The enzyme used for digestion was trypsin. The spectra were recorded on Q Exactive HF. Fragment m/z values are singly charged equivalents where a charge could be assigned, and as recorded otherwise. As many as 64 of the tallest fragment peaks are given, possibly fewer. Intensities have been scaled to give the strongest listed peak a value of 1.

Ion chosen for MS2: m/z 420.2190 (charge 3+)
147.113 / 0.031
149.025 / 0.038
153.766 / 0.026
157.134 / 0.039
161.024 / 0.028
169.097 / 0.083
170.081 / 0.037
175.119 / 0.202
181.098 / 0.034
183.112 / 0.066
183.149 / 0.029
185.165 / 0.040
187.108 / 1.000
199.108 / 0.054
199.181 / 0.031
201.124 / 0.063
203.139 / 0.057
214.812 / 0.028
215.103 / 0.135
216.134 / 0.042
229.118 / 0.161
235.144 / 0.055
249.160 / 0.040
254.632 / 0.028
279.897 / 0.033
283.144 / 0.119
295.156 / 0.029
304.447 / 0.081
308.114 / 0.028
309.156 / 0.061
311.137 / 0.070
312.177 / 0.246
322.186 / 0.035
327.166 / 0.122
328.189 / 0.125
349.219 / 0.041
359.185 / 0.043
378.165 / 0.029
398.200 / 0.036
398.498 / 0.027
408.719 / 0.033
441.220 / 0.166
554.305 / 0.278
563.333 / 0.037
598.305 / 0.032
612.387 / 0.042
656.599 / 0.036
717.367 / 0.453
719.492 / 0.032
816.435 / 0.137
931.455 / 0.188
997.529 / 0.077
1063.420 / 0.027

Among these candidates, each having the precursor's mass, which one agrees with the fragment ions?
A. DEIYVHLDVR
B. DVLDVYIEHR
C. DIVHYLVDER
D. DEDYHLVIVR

B fits best. Count the b and y ions that match: 1 for A, 11 for B, 4 for C and 1 for D.

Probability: 0.99
Peak assignments: 175.119 -> y1 | 187.108 -> a2 | 201.124 -> internal LD-CO | 215.103 -> b2 | 229.118 -> internal LD | 312.177 -> y2 | 328.189 -> b3 | 359.185 -> y5++ | 378.165 -> internal DVY | 408.719 -> y6++ | 441.220 -> y3 | 554.305 -> y4 | 717.367 -> y5 | 816.435 -> y6 | 931.455 -> y7